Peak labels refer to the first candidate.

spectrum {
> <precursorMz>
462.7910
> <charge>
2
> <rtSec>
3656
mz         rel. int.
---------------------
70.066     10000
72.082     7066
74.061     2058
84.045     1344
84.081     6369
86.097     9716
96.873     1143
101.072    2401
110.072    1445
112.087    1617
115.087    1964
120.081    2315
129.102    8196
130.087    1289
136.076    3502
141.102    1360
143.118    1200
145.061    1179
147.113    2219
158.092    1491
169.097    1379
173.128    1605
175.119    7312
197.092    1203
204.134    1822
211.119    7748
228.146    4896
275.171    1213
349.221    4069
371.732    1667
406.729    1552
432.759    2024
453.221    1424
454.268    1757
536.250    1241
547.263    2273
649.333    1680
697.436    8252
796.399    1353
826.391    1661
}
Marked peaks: no assignments
Possible sequences: unknown

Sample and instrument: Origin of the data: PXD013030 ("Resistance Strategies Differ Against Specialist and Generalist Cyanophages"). Recorded for this sample: organism: Synechococcus; treatment: cyanophage infection. The digestion used trypsin. Fragment spectra were generated by HCD and measured on Q Exactive.